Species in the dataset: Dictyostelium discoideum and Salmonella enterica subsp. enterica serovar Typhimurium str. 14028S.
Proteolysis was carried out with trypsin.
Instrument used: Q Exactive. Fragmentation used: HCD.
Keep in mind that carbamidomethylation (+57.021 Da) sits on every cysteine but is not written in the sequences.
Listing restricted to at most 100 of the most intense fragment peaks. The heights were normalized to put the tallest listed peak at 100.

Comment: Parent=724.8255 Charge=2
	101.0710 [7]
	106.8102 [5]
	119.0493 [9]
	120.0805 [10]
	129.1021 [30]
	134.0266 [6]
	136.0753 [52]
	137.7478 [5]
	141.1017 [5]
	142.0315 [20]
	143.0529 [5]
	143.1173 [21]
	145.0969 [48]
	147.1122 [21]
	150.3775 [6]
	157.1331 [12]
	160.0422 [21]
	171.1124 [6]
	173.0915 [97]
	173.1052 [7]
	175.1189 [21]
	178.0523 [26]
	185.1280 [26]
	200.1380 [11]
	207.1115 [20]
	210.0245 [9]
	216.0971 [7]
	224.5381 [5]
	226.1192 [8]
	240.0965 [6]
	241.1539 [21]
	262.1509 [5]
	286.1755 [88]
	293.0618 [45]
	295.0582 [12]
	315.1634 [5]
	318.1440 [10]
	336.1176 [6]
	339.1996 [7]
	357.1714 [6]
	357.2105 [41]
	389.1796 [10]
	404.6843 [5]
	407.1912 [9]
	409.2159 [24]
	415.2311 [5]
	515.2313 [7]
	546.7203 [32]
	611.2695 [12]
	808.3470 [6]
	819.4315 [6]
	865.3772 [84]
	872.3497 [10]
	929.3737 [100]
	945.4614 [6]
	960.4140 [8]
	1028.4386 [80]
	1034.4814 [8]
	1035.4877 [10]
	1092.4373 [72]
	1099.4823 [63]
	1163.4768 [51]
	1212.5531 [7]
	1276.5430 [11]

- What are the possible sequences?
  TAIAYGM[Oxidation]NSDFSR (confidence 0.99)

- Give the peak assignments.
  120.0805 -> immonium F | 136.0753 -> immonium Y | 145.0969 -> a2 | 157.1331 -> int(AI-CO) | 173.0915 -> b2 | 175.1189 -> y1 | 185.1280 -> int(AI) | 262.1509 -> y2 | 286.1755 -> b3 | 339.1996 -> b4-H2O | 357.2105 -> b4 | 409.2159 -> y3 | 546.7203 -> y9++ | 611.2695 -> y5 | 865.3772 -> y8-CH4SO | 872.3497 -> y7 | 929.3737 -> y8 | 1028.4386 -> y9-CH4SO | 1092.4373 -> y9 | 1099.4823 -> y10-CH4SO | 1163.4768 -> y10 | 1212.5531 -> y11-CH4SO | 1276.5430 -> y11

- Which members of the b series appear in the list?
  b2, b3 and b4.

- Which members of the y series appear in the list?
  y1, y2, y3, y5, y7, y8, y9, y10 and y11.